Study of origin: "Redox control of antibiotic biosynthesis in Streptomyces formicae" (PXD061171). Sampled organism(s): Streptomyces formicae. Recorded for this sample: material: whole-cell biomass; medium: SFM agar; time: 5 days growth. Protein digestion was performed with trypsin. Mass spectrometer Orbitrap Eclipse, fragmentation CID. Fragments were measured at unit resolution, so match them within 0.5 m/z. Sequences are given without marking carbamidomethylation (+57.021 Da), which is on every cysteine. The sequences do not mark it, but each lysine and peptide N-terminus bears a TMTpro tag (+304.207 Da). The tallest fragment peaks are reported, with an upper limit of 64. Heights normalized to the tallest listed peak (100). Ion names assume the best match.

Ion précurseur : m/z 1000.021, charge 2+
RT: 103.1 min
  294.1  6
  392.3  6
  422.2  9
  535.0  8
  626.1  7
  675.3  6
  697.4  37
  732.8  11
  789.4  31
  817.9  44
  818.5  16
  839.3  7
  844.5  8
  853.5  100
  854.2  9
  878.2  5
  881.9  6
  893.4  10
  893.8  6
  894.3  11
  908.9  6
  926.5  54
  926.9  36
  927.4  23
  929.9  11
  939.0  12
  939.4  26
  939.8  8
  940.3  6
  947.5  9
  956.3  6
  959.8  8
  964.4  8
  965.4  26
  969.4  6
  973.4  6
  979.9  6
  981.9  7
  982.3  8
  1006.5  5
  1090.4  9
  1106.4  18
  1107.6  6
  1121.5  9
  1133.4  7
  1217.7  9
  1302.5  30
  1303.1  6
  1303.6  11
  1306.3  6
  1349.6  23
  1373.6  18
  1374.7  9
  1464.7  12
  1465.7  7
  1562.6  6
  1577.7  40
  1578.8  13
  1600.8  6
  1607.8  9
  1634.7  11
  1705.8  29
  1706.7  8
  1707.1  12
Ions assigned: y2 294.1; y4 422.2; y8 878.2; y10 1106.4; y12 1302.5; y13 1373.6; y15 1607.8; b1 392.3; b3 626.1; b4 697.4; b6 893.4; b7 1006.5; b8 1121.5; b10 1349.6; b11 1464.7; b12 1577.7; b13 1634.7; b14 1705.8; y10 13C 1107.6; y13 13C 1374.7; b11 13C 1465.7; b12 13C 1578.8; b14 13C 1706.7
Interpretation: SAYAPVLDDLDLGAFQ
Confidence: confident, 99%
Modified residues: only the fixed ones
Peptide ends: one end was not made by the enzyme
Order taken from the database: A2-Y3, P5-V6, D9-L10, F15-Q16